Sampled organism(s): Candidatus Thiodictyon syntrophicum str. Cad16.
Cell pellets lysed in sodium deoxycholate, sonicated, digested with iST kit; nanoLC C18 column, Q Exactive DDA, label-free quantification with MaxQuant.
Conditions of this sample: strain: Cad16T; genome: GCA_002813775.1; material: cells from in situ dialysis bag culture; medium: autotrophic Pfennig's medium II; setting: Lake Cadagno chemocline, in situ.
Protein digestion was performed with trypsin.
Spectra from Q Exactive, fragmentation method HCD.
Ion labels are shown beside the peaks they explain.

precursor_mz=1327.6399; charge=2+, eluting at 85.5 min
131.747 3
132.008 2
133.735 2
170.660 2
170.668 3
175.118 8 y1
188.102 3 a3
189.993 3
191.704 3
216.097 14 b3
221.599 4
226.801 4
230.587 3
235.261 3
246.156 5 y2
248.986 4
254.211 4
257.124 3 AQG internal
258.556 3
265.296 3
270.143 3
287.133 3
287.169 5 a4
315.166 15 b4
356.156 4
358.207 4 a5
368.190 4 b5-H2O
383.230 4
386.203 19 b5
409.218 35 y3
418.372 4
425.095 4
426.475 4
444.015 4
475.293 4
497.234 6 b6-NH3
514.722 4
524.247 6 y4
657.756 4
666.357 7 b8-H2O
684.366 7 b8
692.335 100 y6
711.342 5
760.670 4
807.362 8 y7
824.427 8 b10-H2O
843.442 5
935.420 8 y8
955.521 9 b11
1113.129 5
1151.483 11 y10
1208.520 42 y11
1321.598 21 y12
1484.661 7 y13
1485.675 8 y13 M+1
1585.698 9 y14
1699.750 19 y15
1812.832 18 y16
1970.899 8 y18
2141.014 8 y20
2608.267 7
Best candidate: SGAVAQGLSAINTYIGSEQDPADYAR
Reliability: near certain, 99%
Could also be: none in contention
Backbone bonds with an ion: 19 of 25
Protein match: Adenylyl-sulfate reductase subunit alpha (THSYN_16400, A0A2K8UBE1)
Location: 64-89
Residues whose order the peaks leave open: S1-A3, G7-L8, S9-A10, S17-E18, P21-A22